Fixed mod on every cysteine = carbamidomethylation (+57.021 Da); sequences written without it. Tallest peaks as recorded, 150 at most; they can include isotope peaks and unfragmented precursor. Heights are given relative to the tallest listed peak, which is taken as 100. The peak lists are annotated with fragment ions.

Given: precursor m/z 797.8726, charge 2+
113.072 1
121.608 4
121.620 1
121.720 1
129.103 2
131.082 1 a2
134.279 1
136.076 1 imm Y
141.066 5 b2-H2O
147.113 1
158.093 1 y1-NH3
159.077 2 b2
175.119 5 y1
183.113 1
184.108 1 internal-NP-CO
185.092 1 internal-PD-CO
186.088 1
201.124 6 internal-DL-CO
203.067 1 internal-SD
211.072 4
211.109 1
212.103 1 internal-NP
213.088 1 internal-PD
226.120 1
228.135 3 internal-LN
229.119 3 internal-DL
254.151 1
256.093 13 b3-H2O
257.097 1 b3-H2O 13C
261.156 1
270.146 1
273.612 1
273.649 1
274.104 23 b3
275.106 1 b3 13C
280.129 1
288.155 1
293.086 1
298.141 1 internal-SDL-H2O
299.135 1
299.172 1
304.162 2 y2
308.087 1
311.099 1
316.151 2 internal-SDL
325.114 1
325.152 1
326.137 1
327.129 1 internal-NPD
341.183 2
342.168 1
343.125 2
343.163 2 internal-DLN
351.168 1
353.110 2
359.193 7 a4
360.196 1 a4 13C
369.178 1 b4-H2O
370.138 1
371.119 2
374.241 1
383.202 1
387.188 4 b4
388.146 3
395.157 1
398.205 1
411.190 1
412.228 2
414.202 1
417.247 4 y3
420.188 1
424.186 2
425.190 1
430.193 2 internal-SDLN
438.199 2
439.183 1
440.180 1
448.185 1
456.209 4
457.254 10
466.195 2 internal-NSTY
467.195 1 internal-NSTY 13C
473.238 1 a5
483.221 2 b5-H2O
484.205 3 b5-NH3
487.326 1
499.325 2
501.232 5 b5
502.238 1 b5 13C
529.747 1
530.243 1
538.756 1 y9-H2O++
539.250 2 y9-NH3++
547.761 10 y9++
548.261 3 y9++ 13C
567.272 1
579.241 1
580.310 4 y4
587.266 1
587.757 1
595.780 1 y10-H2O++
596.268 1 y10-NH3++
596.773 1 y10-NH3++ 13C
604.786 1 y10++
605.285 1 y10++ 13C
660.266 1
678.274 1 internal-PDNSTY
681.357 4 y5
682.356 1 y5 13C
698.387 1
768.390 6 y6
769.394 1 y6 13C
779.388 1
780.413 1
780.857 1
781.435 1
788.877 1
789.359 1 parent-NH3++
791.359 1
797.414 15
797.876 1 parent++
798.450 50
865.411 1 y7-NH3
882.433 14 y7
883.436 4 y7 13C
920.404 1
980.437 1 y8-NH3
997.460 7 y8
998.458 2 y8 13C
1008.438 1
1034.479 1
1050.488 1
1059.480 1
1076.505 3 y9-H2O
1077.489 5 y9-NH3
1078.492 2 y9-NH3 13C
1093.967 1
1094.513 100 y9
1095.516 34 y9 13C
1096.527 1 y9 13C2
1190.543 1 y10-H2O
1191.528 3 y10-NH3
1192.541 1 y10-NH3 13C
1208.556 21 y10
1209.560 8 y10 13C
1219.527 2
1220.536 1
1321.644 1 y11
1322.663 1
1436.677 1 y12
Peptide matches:
1. ASDLNPDNSTYLER (confident)
Cleavages seen: 12 of 13 | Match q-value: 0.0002 | Protein match: Putative tetratricopeptide repeat domain protein (PBR_2360, D8DU85) | Taxon: Segatella baroniae

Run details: The sample derives from Segatella baroniae B14. Recorded for this sample: strain: B14; material: cells; medium: M2-B. Enzymatic digestion was performed using trypsin. Instrument and fragmentation method: Q Exactive HF, HCD.